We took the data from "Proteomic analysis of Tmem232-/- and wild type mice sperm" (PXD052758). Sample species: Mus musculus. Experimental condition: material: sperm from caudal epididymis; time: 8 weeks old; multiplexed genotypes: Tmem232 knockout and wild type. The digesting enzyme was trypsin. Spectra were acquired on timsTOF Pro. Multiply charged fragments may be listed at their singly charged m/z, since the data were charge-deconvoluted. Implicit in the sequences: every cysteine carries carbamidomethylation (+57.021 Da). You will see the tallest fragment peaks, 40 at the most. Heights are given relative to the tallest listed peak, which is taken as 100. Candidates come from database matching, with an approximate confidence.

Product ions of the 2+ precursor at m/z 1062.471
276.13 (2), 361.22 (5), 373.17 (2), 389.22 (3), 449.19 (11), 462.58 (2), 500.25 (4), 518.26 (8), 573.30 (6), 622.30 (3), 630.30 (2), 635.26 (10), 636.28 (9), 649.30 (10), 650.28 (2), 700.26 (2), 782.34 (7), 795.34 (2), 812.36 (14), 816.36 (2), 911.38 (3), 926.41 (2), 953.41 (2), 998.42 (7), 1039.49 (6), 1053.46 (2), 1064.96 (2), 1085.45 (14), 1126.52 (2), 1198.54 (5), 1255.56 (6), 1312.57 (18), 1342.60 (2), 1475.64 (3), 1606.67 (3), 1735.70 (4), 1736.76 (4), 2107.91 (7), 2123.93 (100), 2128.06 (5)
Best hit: FAGLEMYGGLSSEFWCNR
P(correct): 0.99
Mods: only the fixed ones
Calculated mass: 2122.9241 Da
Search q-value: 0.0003
Taxon: Mus musculus
Measured neutral mass: 2122.927 Da
Order not shown by the fragments: F1-A2, C16-R18
Interpreted peaks: 449.19 -> y(3), 635.26 -> y(4), 782.34 -> y(5), 911.38 -> y(6), 998.42 -> y(7), 1085.45 -> y(8), 1198.54 -> y(9), 1255.56 -> y(10), 1312.57 -> y(11), 1475.64 -> y(12), 1606.67 -> y(13), 1735.70 -> y(14), 953.41 -> y(16)²⁺, 276.13 -> b(3), 389.22 -> b(4), 518.26 -> b(5), 649.30 -> b(6), 812.36 -> b(7), 926.41 -> b(9), 1039.49 -> b(10), 1126.52 -> b(11), 1342.60 -> b(13), 795.34 -> y(13)-NH3²⁺, 500.25 -> b(5)-H2O, 361.22 -> a(4), 1053.46 -> parent-H2O²⁺, 2123.93 -> parent